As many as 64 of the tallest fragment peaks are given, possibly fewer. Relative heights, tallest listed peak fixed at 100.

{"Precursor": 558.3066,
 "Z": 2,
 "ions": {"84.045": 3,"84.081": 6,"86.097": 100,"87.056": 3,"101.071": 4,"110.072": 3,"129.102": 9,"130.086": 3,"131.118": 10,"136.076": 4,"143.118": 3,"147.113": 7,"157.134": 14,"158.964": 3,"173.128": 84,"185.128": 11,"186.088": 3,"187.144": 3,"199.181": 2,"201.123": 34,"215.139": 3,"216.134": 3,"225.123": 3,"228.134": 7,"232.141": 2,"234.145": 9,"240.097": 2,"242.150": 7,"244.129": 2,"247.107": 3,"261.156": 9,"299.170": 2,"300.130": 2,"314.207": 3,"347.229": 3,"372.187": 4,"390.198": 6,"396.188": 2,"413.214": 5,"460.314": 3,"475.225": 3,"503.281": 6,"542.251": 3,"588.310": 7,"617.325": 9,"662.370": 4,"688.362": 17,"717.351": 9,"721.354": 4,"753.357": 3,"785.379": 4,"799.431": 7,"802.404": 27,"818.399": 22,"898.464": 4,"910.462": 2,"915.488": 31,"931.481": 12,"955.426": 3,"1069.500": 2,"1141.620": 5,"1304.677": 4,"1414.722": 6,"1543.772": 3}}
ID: AIITEINEGR (prob. 99%)
Modifications: none; Intensity explained: 32%; Backbone bonds with an ion: 6 of 9; Source protein: Fumarate reductase flavoprotein subunit (frdA, A0A2K5AQ17); Protein positions: 295-304; Protein's organism: Candidatus Nitrosocaldus; Precursor neutral mass: 1114.599 Da; Residues whose order the peaks leave open: A1-I2, N7-E8, G9-R10
Marked peaks:
84.045: immonium E-H2O
86.097: immonium L/I
87.056: immonium N
157.134: a(2)
185.128: b(2)
232.141: y(2)
475.225: y(4)
588.310: y(5)
717.351: y(6)
818.399: y(7)
931.481: y(8)

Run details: The sample is from Candidatus Nitrosocaldus cavascurensis. Sample details: material: cell membrane fraction; medium: freshwater medium with 1 mM ammonium chloride and 1 mM pyruvate; setting: bioreactor batch culture at 68 °C, pH 7.0; extract: n-dodecyl-beta-D-maltoside solubilized membrane proteins, blue-native PAGE gel bands. The digestion used trypsin. The mass spectrometer used for acquisition was Q Exactive HF. The software merged each recognised isotope cluster into one peak at charge 1.